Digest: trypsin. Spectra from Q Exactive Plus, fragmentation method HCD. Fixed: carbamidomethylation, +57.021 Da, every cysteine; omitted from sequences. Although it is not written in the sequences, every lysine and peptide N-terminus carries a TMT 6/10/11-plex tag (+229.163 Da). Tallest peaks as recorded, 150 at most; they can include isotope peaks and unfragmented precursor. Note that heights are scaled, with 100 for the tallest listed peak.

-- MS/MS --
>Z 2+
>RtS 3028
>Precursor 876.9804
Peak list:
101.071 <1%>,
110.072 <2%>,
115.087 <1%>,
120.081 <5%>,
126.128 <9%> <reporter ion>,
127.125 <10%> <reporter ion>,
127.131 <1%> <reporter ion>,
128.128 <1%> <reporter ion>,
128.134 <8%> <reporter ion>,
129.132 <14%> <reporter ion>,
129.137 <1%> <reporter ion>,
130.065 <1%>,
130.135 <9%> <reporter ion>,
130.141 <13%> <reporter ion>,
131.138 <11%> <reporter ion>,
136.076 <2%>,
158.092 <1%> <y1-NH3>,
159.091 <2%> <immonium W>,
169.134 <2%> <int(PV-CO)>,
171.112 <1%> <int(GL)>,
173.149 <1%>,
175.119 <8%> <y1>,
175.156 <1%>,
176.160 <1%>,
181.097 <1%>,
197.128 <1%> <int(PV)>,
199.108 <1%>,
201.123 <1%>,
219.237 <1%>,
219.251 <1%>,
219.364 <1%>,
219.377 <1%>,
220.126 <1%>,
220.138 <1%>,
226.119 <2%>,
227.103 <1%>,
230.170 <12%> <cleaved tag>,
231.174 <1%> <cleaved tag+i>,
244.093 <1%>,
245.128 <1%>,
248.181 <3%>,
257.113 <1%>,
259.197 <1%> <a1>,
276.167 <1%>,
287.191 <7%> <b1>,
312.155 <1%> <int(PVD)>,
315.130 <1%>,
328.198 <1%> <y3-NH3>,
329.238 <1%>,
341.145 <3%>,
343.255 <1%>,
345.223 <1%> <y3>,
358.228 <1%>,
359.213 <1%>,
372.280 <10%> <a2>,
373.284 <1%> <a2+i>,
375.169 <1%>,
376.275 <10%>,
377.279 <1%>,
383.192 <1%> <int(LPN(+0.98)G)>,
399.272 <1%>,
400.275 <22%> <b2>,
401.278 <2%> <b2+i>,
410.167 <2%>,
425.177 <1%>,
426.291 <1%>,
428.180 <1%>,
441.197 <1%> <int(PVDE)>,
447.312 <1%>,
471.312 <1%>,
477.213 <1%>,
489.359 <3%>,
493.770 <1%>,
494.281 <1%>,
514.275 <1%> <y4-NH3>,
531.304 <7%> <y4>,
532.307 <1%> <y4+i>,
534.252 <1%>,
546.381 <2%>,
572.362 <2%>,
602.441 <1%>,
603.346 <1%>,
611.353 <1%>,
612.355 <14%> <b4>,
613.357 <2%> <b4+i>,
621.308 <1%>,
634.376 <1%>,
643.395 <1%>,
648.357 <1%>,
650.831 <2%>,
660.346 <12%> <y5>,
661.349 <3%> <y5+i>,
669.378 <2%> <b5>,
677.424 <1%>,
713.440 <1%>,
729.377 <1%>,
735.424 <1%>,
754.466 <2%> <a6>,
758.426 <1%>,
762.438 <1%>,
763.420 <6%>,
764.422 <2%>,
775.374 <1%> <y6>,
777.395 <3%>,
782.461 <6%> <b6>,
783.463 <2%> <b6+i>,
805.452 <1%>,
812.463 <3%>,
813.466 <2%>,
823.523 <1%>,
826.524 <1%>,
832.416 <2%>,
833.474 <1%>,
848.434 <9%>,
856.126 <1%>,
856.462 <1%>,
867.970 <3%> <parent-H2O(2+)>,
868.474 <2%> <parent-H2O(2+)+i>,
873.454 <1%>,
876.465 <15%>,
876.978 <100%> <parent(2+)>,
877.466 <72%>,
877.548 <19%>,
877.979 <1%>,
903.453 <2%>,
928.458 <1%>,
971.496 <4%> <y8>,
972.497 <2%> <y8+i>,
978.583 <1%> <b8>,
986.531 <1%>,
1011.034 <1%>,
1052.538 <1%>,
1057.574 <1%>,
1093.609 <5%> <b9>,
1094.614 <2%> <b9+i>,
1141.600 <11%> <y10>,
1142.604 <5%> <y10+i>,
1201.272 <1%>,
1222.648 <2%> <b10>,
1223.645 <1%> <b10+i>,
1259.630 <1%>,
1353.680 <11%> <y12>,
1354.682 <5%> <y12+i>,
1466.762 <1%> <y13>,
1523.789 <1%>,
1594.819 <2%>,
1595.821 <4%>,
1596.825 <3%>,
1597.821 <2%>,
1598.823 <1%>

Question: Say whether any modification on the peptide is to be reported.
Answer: Yes, the following: deamidation on N4.

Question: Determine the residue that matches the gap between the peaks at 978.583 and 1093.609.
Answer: Here the gap is 115.026, a match for aspartate (D) with its residue mass of 115.027.

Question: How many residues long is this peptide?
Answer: Length: 14 residues.

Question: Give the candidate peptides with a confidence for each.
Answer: GLPN(+0.98)GLPVDEWGIR [0.99]

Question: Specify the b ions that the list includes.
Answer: b1, b2, b4, b5, b6, b8, b9 and b10.

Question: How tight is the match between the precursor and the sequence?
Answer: Calculated m/z: 876.9777; error: +3.0 ppm.

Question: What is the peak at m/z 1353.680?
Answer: The signal at m/z 1353.680 is annotated y12: the last 12 residues (PNGLPVDEWGIR), charge 1+.

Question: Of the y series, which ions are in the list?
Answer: y1, y3, y4, y5, y6, y8, y10, y12 and y13.